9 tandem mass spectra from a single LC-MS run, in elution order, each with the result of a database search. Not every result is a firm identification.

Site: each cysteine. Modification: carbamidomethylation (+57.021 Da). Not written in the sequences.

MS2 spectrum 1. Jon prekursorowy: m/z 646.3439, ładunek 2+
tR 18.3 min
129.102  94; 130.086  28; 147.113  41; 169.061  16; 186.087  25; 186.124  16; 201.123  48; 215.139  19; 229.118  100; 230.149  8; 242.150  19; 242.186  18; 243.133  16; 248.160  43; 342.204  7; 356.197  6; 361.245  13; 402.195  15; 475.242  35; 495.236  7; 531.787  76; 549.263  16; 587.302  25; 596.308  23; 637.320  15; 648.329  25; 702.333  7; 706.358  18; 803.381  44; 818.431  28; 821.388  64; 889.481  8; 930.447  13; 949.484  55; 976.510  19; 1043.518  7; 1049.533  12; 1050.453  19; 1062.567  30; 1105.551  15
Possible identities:
1. VEIKDESEITK via the M+1 peak (0.99)
Modified residues: none | Cleavages seen: 8 of 10 | From protein: Glycine cleavage system H protein (PSYICH_LOCUS9288, A0A9P0GCI5) | Protein positions: 137-147
Labelled peaks: y1 147.113; y2 248.160; y3 361.245; y6 706.358; y7 821.388; y8 949.484; y8++ 475.242; y9 1062.567; y9++ 531.787; y10++ 596.308; b2 229.118; b3 342.204; b8 930.447; b9 1043.518; y1-H2O 129.102; y1-NH3 130.086; y2-H2O 230.149; y7-H2O 803.381; y7-H2O++ 402.195; y10-H2O++ 587.302; a2 201.123; IT internal 215.139; IK internal 242.186; EI internal 243.133

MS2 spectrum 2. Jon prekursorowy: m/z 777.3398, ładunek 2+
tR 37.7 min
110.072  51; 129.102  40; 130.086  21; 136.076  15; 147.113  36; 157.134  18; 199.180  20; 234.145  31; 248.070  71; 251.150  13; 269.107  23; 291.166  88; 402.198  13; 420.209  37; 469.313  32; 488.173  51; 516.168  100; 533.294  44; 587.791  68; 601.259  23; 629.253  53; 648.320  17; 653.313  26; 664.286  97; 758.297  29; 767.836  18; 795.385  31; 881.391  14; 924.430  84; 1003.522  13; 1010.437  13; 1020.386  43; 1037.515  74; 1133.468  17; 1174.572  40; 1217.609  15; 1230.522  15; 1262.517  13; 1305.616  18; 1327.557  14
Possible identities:
1. SCMHIEFDIEGSK via the M+1 peak (0.99)
Modified residues: only the fixed ones | Cleavages seen: 11 of 12 | From protein: NADPH--cytochrome P450 reductase (PSYICH_LOCUS1634, A0A9P0CGC0) | Protein positions: 321-333
Labelled peaks: y1 147.113; y2 234.145; y3 291.166; y4 420.209; y5 533.294; y6 648.320; y7 795.385; y8 924.430; y9 1037.515; y10 1174.572; y10++ 587.791; y11 1305.616; y11++ 653.313; b2 248.070; b4 516.168; b5 629.253; b6 758.297; b8 1020.386; b9 1133.468; b10 1262.517; y1-H2O 129.102; y1-NH3 130.086; y4-H2O 402.198; a4 488.173; a5 601.259; parent-H2O++ 767.836; HI internal 251.150; MH internal 269.107; imm. H 110.072

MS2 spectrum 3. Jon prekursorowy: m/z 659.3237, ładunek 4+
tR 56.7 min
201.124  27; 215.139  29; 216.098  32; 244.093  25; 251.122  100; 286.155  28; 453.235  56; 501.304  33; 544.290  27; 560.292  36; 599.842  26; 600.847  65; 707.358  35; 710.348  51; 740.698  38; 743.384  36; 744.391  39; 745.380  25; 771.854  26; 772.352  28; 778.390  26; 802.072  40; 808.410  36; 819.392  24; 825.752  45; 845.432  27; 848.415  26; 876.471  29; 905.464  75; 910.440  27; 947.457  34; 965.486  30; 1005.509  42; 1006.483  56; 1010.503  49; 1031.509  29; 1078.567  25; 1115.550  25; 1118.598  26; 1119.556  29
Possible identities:
1. QDPSWPAVEAHLNGGPAPTFTFHR via the M+2 peak (0.35)
2. QDPSWPAVEAHLN[+0.9840]GGPAPTFTFHR via the M+1 peak (0.25)
Labelled peaks, taking the likeliest candidate: y4 560.292; y5 707.358; y6 808.410; y7 905.464; y7++ 453.235; b2 244.093; b15-NH3++ 771.854; a2 216.098; b15-NH3++ M+1 772.352

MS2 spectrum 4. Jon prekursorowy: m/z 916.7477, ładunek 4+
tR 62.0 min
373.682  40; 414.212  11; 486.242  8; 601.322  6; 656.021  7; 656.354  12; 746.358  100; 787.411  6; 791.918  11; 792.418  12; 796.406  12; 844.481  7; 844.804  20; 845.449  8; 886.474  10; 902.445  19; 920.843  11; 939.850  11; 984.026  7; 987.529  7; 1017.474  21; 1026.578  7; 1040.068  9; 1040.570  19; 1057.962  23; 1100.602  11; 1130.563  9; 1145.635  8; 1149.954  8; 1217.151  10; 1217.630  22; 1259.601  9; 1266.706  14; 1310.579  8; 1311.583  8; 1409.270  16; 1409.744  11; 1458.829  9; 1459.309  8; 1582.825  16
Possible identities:
1. ITKEEWVTLKPTTPFGHLPILEIDGVPYSHSR via the M+3 peak (0.90)
Modified residues: none | Cleavages seen: 14 of 31 | From protein: glutathione transferase (PSYICH_LOCUS2825, A0A9P0CIJ5) | Protein positions: 34-65
Labelled peaks: y4 486.242; y6 746.358; y6++ 373.682; y8 902.445; y9 1017.474; y10 1130.563; y11 1259.601; y14 1582.825; y14++ 791.918; y22++ 1217.151; b5 601.322; b6 787.411; b7 886.474; b8 987.529; b9 1100.602; b17+++ 656.021; b18++ 1040.068; b22+++ 844.481; y7-H2O++ 414.212; b17+++ M+1 656.354; y14++ M+1 792.418; b18++ M+1 1040.570

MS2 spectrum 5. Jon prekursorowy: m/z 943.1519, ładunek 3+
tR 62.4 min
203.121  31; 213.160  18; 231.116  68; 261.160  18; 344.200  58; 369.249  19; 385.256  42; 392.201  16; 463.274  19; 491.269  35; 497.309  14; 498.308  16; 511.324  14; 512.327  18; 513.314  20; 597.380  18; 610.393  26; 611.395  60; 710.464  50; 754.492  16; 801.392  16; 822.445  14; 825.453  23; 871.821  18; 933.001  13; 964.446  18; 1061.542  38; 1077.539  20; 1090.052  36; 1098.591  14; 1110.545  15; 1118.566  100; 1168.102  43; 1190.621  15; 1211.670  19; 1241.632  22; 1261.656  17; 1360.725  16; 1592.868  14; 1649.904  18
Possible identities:
1. VMLFVGGPCSQGPGQVLNDDLKQPIR via the M+2 peak (0.99)
Modified residues: only the fixed ones | Cleavages seen: 14 of 25
Labelled peaks: y3 385.256; y4 513.314; y6 754.492; y9 1098.591; y10 1211.670; y14 1592.868; y15 1649.904; y15++ 825.453; y17++ 933.001; y19++ 1061.542; y20++ 1090.052; y21++ 1118.566; y22++ 1168.102; y23++ 1241.632; b2 231.116; b3 344.200; b4 491.269; a2 203.121; a4 463.274; VL internal 213.160; LF internal 261.160; MLF internal 392.201

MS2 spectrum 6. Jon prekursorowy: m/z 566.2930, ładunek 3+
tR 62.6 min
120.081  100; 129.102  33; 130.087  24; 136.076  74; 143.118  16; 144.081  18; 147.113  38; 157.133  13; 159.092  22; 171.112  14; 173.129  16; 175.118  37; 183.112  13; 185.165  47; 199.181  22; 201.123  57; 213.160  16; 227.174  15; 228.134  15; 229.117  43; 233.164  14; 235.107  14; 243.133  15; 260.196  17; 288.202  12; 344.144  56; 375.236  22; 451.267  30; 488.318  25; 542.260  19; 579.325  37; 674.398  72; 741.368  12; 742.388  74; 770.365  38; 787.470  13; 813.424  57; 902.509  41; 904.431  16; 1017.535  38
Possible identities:
1. IGGNAEIDIAYQYLR via the M+1 peak (0.98)
Modified residues: none | Cleavages seen: 10 of 14 | From protein: Tryptophan--tRNA ligase, cytoplasmic (PSYICH_LOCUS2402, A0A9P0CM28) | Protein positions: 328-342
Labelled peaks: y1 175.118; y2 288.202; y3 451.267; y4 579.325; y5 742.388; y6 813.424; b2 171.112; b3 228.134; b6 542.260; b8 770.365; a2 143.118; imm. Y 136.076

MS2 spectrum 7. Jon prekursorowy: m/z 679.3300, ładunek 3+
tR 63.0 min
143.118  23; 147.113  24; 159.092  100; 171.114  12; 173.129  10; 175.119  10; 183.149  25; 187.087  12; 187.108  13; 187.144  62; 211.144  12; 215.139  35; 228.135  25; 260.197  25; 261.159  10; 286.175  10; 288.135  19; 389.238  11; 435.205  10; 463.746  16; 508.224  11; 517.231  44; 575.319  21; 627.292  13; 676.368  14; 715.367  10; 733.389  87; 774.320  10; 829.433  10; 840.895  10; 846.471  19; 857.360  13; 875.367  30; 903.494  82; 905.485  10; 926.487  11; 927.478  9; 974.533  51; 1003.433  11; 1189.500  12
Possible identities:
1. INFHDM[+15.9949]TWAGLGTWELK via the M+1 peak (0.99)
Modified residues: oxidation on M6 | Cleavages seen: 13 of 16 | From protein: Uncharacterized protein (PSYICH_LOCUS2310, A0A9P0G453) | Protein positions: 72-88
Labelled peaks: y1 147.113; y2 260.197; y3 389.238; y4 575.319; y5 676.368; y6 733.389; y7 846.471; y8 903.494; y9 974.533; b2 228.135; b5 627.292; b6 774.320; b7 875.367; b10 1189.500; b7-H2O 857.360; GL-CO internal 143.118; GL internal 171.114; TW internal 288.135; imm. W 159.092

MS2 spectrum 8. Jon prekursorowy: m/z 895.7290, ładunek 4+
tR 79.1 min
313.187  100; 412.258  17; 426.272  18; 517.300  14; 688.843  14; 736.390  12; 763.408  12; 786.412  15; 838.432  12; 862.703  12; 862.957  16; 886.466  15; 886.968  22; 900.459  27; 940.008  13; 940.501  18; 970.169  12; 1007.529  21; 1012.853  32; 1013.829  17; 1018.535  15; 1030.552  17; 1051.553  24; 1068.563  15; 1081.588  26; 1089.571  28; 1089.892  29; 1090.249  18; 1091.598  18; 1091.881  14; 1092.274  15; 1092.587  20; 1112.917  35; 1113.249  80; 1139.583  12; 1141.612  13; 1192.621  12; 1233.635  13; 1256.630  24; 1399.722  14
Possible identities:
1. IQALVQQGYLHEAILESLTTLDQLHM[+15.9949]VEQIK via the M+2 peak (0.85)
Modified residues: oxidation on M26 | Cleavages seen: 12 of 30 | From protein: Uncharacterized protein (PSYICH_LOCUS1579, A0A9P0CEA1) | Protein positions: 125-155
Labelled peaks: y4 517.300; y6 763.408; y7 900.459; y9 1141.612; y10 1256.630; y13++ 786.412; y15++ 886.466; y17++ 1007.529; y26+++ 1018.535; y27+++ 1051.553; y29+++ 1112.917; b3 313.187; b4 426.272; b25-NH3++ 1399.722; QALV internal 412.258; y15++ M+1 886.968; y29+++ M+1 1113.249

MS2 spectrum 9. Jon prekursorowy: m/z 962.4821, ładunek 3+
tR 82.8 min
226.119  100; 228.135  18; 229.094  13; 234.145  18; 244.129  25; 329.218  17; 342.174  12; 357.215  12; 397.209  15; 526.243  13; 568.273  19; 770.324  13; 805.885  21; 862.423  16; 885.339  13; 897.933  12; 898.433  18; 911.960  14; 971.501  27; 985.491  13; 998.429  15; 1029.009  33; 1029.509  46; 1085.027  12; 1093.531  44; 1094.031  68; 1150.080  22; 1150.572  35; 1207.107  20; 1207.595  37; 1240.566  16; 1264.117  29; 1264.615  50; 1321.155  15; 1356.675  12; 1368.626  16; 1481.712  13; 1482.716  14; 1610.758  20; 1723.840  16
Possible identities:
1. ATALNNLESFVIEIQNKLDEDEYSK via the M+2 peak (0.75)
2. ATALNN[+0.9840]LESFVIEIQNKLDEDEYSK via the M+1 peak (0.15)
3. ATALN[+0.9840]NLESFVIEIQNKLDEDEYSK via the M+1 peak (0.10)
From protein: Hypoxia up-regulated protein 1 (PSYICH_LOCUS4985, A0A9P0CK86) | Protein positions: 683-707
Labelled peaks, taking the likeliest candidate: y2 234.145; y3 397.209; y6 770.324; y7 885.339; y8 998.429; y10 1240.566; y11 1368.626; y12 1481.712; y13 1610.758; y13++ 805.885; y14 1723.840; y14++ 862.423; y15++ 911.960; y16++ 985.491; y17++ 1029.009; y18++ 1093.531; y19++ 1150.080; y20++ 1207.107; y21++ 1264.117; b3 244.129; b4 357.215; y18-NH3++ 1085.027; b3-H2O 226.119; b6-NH3 568.273; a4 329.218; LN internal 228.135; NN internal 229.094; y17++ M+1 1029.509; y18++ M+1 1094.031; y21++ M+1 1264.615; y12 M+1 1482.716

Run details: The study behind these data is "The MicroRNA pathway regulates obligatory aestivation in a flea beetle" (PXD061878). Derived from Psylliodes chrysocephalus. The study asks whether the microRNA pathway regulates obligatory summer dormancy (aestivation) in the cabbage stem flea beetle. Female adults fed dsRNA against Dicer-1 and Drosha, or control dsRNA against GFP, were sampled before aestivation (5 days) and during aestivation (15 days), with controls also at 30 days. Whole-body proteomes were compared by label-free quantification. Digestion was done with trypsin. Instrument: Q Exactive (fragmentation by HCD).